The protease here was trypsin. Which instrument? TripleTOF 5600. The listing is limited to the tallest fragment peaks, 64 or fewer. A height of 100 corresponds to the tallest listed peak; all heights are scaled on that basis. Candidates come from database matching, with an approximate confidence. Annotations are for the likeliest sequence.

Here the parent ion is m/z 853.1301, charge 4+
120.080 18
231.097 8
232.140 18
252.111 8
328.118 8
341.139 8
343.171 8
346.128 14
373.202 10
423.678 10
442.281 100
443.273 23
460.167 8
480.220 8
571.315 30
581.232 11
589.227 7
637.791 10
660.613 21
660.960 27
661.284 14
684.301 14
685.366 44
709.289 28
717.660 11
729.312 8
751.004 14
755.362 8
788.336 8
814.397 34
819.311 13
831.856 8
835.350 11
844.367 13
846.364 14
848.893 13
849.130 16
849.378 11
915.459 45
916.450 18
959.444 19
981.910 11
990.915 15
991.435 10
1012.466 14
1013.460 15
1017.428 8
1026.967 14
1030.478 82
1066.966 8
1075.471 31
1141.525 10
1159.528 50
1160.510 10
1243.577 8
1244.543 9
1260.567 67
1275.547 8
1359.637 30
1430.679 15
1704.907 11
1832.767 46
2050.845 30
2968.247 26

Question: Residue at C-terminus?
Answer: Arginine, i.e. R.

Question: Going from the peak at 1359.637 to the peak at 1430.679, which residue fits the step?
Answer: The interval measures 71.042 and matches alanine (A), residue mass 71.037.

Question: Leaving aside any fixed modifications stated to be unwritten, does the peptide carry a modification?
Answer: Nope.

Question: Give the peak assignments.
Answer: 120.080 [imm(F)]; 231.097 [internal-TE]; 232.140 [y2]; 252.111 [b2]; 346.128 [internal-TED]; 423.678 [b7^2+]; 442.281 [y4]; 460.167 [internal-DTEN]; 480.220 [b8^2+]; 571.315 [y5]; 581.232 [b5]; 637.791 [b10^2+]; 660.613 [b17^3+]; 684.301 [b18^3+]; 685.366 [y6]; 709.289 [b6]; 729.312 [b12-H2O^2+]; 751.004 [b20^3+]; 814.397 [y7]; 846.364 [b7]; 915.459 [y8]; 959.444 [b8]; 981.910 [b17-NH3^2+]; 1012.466 [y9-H2O]; 1013.460 [y9-NH3]; 1017.428 [b18-NH3^2+]; 1030.478 [y9]; 1066.966 [b19-NH3^2+]; 1075.471 [b19^2+]; 1141.525 [y10-H2O]; 1159.528 [y10]; 1260.567 [y11]; 1359.637 [y12]; 1430.679 [y13]; 1832.767 [b16]; 2050.845 [b18]; 2968.247 [b26]

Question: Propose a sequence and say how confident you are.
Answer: HNDDVQHIWESNADGNFAVTEDTENEPLGR (very strong, 99%)